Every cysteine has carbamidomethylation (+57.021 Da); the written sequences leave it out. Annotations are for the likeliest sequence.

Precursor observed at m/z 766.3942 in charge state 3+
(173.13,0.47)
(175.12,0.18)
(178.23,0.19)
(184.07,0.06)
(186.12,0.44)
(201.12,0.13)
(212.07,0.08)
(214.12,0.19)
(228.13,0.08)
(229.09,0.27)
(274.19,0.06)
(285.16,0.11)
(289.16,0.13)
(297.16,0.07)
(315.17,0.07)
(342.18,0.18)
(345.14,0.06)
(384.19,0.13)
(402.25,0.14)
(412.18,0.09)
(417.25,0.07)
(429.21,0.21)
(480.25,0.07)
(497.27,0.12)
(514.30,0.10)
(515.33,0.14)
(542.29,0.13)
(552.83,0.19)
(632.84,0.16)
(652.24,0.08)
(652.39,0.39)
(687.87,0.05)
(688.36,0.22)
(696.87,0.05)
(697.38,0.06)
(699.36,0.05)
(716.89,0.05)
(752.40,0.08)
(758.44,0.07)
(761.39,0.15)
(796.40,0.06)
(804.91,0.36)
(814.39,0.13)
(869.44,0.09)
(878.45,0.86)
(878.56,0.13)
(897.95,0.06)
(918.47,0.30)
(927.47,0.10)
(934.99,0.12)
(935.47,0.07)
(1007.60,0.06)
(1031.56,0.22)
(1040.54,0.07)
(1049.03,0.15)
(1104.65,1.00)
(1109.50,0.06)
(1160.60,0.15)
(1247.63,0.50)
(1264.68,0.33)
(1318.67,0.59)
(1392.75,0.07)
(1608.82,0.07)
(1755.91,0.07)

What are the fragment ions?
ion	m/z
y1 +R	175.12
y2 +N	289.16
y3 +I	402.25
y4 +L	515.33
y5 +H	652.39
y7 +LL	878.56
y8 +E	1007.60
y9 +P	1104.65
y9^2	552.83
y10 +C	1264.68
y10^2	632.84
y11 +Q	1392.75
y11^2	696.87
y12^2 +E	761.39
y13 +S	1608.82
y13^2	804.91
y14^2 +F	878.45
y15^2 +I	934.99
y17^2 +NN	1049.03
b2 +SI	201.12
b3 +N	315.17
b4 +N	429.21
b5 +I	542.29
y11-H2O^2	687.87
y11-NH3^2	688.36
y12-H2O^2	752.40
y13-NH3^2	796.40
y14-H2O^2	869.44
b3-H2O	297.16
b4-NH3	412.18
a2	173.13
a5	514.30
int. IN	228.13
int. NN	229.09
int. INN	342.18
int. SEQ	345.14
y11^2+i	697.38

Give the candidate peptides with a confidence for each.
{"SINNIFSEQCPELLHLINR": "very strong, 99%"}

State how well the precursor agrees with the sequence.
theoretical_mz=766.3951; error=-1.1 ppm.